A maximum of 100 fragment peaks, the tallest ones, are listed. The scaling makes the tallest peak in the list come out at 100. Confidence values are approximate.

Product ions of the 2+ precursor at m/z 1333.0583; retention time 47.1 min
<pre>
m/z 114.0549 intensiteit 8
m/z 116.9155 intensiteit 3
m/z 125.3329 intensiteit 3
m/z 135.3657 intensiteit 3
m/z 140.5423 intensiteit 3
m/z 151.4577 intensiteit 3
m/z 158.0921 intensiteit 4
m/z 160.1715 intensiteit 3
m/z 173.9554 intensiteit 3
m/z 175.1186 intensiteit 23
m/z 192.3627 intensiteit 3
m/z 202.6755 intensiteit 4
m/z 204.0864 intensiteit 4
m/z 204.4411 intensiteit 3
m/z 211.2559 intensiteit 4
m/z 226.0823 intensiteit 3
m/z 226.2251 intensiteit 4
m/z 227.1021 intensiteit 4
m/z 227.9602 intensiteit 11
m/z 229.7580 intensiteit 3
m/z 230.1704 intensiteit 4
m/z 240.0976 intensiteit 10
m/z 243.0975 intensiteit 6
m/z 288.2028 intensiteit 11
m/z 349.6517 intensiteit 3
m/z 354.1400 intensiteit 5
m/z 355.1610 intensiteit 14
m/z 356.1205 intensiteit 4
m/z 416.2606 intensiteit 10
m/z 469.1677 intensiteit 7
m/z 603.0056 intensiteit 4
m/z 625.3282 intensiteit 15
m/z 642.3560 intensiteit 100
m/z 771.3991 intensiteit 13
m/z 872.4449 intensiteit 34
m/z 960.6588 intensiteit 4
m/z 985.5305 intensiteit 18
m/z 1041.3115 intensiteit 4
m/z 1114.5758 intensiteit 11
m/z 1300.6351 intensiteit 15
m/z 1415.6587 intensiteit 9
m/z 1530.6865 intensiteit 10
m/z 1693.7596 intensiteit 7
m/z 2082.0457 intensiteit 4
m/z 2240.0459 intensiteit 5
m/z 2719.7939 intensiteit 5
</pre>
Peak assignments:
114.05,b1
158.09,y1-NH3
175.12,y1
227.10,int. EP
243.10,b2
288.20,y2
355.16,int. PEQ
416.26,y3
625.33,y5-NH3
642.36,y5
771.40,y6
872.44,y7
985.53,y8
1114.58,y9
1300.64,y11
1415.66,y12
1530.69,y13
1693.76,y14
Leading candidate: [+42.0106]-AEQNDSNGNYDDGEEITEPEQLR (0.99)
Formula: C107H161N31O49
Monoisotopic mass: 2664.1059 Da
Precursor error: -1.5 ppm
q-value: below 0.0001
Protein: Heterogeneous nuclear ribonucleoprotein 87F (Hrb87F, P48810)
Species: Drosophila melanogaster
Neutral mass: 2664.102 Da
Order not shown by the fragments: Q3-N9, G13-E14, P19-E20

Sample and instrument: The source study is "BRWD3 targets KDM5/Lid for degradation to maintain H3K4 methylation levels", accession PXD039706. Biological source: Drosophila melanogaster. Sample conditions: material: embryos; time: 18-24 h after egg laying; extract: anti-HA immunoprecipitation; mixed conditions: BRWD3-HA IP and Oregon-R control IP, 3 replicates each. Proteolytic enzyme: trypsin. Spectra were recorded on Orbitrap Fusion using HCD fragmentation.